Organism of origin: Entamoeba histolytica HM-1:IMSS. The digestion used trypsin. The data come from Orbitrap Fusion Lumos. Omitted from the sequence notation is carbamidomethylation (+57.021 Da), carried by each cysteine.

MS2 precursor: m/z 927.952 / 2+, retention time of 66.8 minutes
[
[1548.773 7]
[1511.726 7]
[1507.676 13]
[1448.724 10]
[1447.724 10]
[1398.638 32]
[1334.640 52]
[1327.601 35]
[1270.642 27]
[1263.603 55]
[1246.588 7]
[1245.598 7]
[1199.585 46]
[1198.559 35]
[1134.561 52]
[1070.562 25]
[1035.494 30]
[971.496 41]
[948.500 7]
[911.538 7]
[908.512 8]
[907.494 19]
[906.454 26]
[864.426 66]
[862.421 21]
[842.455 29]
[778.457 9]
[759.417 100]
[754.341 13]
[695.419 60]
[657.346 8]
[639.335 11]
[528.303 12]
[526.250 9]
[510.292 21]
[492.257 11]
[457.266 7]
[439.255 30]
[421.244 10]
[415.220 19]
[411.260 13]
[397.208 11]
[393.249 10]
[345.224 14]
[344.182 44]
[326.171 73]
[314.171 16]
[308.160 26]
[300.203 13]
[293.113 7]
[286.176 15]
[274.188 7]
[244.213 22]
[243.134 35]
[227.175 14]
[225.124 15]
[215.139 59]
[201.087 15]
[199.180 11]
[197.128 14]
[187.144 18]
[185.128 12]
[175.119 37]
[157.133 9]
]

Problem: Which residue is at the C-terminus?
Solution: Residue: arginine (R).

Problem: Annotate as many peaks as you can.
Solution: 175.12 (y1 +R), 274.19 (y2 +V), 345.22 (y3 +A), 492.26 (y4 +M(ox)), 759.42 (y7 +PGL), 906.45 (y8 +M(ox)), 1035.49 (y9 +E), 1198.56 (y10 +Y), 1327.60 (y11 +E), 1398.64 (y12 +A), 1511.73 (y13 +L), 243.13 (b2 +EL), 344.18 (b3 +T), 457.27 (b4 +L), 528.30 (b5 +A), 657.35 (b6 +E), 695.42 (y7-CH4SO), 842.46 (y8-CH4SO), 971.50 (y9-CH4SO), 1134.56 (y10-CH4SO), 1263.60 (y11-CH4SO), 1334.64 (y12-CH4SO), 1447.72 (y13-CH4SO), 1548.77 (y14-CH4SO), 225.12 (b2-H2O), 326.17 (b3-H2O), 439.26 (b4-H2O), 510.29 (b5-H2O), 639.34 (b6-H2O), 215.14 (a2), 157.13 (int. LA-CO), 185.13 (int. LA), 201.09 (int. AE), 286.18 (int. TLA), 293.11 (int. EY), 314.17 (int. LAE), 415.22 (int. TLAE), 1448.72 (y13-CH4SO iso1)

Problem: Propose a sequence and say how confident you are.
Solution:
#1 ELTLAEYEM(ox)PGLM(ox)AVR (0.99)

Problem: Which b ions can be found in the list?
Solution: b2, b3, b4, b5 and b6.

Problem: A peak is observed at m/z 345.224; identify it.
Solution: m/z 345.224 corresponds to y3, i.e. the last 3 residues (AVR), charge 1+.

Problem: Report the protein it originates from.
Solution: Adenosylhomocysteinase (EHI_068250, C4LU18), residues 20 to 35.

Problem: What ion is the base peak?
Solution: The ion observed at m/z 759.417 is y7. It represents the last 7 residues (PGLMAVR), charge 1+.